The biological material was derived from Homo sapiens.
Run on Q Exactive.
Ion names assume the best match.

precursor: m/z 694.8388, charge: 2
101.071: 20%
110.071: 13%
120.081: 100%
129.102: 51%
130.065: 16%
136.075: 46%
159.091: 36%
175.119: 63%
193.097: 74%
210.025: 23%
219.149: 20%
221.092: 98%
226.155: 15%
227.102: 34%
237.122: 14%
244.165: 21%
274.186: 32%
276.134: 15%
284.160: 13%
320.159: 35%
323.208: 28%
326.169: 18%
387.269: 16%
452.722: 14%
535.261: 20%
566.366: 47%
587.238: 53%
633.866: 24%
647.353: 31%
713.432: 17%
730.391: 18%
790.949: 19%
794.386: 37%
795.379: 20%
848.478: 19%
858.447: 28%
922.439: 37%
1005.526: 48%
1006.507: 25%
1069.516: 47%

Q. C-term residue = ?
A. Arginine, R.

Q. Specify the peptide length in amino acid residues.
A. Its length is 11 residues.

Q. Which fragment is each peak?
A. 175.119 -> y1, 274.186 -> y2, 387.269 -> y3, 647.353 -> y5, 794.386 -> y6, 922.439 -> y7, 1069.516 -> y8, 535.261 -> y8^2, 221.092 -> b2, 320.159 -> b3, 730.391 -> y6-64, 858.447 -> y7-64, 452.722 -> y7-18^2, 1005.526 -> y8-64, 193.097 -> a2, 276.134 -> int(FQ), 101.071 -> Imm-Q, 120.081 -> Imm-F, 136.075 -> Imm-Y, 795.379 -> y6 13C

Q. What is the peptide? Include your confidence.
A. GYVFQM[Oxidation]EMIVR (95%)

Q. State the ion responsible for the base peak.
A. The peak at m/z 120.081 is assigned to Imm-F, which represents the immonium ion of phenylalanine.

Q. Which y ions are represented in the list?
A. y1, y2, y3, y5, y6, y7 and y8.

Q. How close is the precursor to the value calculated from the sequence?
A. Error +0.2 ppm vs. calculated m/z 694.8387.

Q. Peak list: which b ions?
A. b2 and b3.